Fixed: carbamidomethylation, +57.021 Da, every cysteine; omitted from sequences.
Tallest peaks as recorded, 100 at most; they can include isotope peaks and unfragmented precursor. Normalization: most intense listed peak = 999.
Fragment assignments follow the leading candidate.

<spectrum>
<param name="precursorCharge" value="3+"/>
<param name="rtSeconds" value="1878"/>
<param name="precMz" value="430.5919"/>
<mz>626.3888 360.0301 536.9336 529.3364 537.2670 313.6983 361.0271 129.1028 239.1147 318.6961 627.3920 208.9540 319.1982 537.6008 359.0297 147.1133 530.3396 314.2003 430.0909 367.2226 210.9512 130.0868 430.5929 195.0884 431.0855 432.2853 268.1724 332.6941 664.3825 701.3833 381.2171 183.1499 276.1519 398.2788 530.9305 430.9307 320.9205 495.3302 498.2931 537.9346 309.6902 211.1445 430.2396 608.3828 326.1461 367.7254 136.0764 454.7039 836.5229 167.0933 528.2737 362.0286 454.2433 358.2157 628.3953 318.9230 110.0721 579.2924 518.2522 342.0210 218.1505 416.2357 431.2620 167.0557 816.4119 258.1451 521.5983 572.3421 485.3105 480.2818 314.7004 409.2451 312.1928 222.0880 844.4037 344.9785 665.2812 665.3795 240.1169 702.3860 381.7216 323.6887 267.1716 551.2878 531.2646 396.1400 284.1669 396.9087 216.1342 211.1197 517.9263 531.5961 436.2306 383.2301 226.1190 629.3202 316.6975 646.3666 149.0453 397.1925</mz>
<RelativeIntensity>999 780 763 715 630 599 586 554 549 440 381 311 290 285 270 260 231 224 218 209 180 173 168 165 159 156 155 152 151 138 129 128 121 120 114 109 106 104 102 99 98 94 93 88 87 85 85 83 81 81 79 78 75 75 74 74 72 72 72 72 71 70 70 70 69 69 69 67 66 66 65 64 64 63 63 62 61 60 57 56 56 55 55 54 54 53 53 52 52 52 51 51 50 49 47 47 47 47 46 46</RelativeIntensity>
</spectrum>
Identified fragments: immonium H at 110.07 | y1-H2O at 129.10 | y1-NH3 at 130.09 | y1 at 147.11 | a2 at 211.12 | y2 at 218.15 | b2 at 239.11 | b2 iso1 at 240.12 | b5(2+) at 276.15 | internal-PLT at 312.19 | y6(2+) at 313.70 | y6(2+) iso1 at 314.20 | y6(2+) iso2 at 314.70 | b6-H2O(2+) at 323.69 | b3 at 326.15 | b6(2+) at 332.69 | b7(2+) at 381.22 | b7(2+) iso1 at 381.72 | internal-PLTA at 383.23 | y11(3+) at 396.91 | internal-PPLT at 409.25 | parent(3+) at 430.59 | parent(3+) iso1 at 430.93 | parent(3+) iso2 at 431.26 | y4 at 432.29 | b4-H2O at 436.23 | b4 at 454.24 | internal-PPLTA at 480.28 | y5 at 529.34 | y5 iso1 at 530.34 | y6-H2O at 608.38 | y6 at 626.39 | y6 iso1 at 627.39 | y6 iso2 at 628.40 | b6-H2O at 646.37 | b6 at 664.38 | y8 at 836.52
Peptide: THSKPLPPLTAK
Conf.: very strong
Runners-up: none
PTMs: none; Molecular formula: C59H100N16O16; Calculated monoisotopic mass: 1288.7503 Da; Error: +2.7 ppm; Matched intensity: 44%; Organism: Homo sapiens; Neutral mass: 1288.754 Da; Residues the ladder does not order: L9-T10

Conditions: The sample derives from Homo sapiens. Digested with trypsin. The peptide ions were fragmented by HCD.